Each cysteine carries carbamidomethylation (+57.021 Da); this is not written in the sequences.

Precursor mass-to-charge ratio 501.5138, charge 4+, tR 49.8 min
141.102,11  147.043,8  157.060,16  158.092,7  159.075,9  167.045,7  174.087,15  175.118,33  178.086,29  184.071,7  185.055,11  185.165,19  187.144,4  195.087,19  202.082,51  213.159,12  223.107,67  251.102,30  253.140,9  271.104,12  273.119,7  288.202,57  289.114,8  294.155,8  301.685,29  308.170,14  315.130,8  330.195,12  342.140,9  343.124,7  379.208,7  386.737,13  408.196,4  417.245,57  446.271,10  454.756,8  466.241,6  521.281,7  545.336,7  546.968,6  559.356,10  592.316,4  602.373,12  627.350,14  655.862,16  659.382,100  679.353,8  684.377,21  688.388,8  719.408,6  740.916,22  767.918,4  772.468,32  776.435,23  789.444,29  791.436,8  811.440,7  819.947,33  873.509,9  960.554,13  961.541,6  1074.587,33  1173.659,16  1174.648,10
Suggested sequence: YSNSALGHVNSTIK(+114.04)ELR
Assignment confidence: 99%
Precursor error: +1.4 ppm | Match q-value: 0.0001 | Species: Mus musculus | Measured neutral mass: 2002.026 Da | Order not fixed by the main ion series: Y1-S2
Identified fragments:
ion	m/z
y1-NH3	158.09
int. SA	159.08
int. SN-CO	174.09
y1	175.12
int. SN-H2O	184.07
int. GH	195.09
int. SN	202.08
a2	223.11
b2	251.10
int. SNS-H2O	271.10
int. NSA	273.12
y2	288.20
int. SNS	289.11
int. GHV	294.16
int. LGH	308.17
y4 2+	330.20
int. ALGH	379.21
y5 2+	386.74
int. GHVN	408.20
y3	417.25
y14 3+	546.97
y10 2+	655.86
y4	659.38
y11 2+	684.38
y12 2+	740.92
y13-NH3 2+	767.92
y5	772.47
y13 2+	776.44
y14-NH3 2+	811.44
y14 2+	819.95
y6	873.51
y7	960.55
y8	1074.59
y9	1173.66

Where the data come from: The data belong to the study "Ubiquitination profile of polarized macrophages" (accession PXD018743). The biological material was derived from Mus musculus. Urea lysis, DTT reduction, iodoacetamide alkylation, trypsin digestion, C18 desalting, K-ε-GG antibody enrichment (PTMScan); nanoLC on 30 cm C18 column, Q Exactive Plus data-dependent top 10, positive mode. Recorded for this sample: material: macrophages; treatment: interleukin-4; extract: K-ε-GG ubiquitin remnant peptide enrichment. Peptides were generated by digestion with trypsin. MS/MS fragmentation: HCD.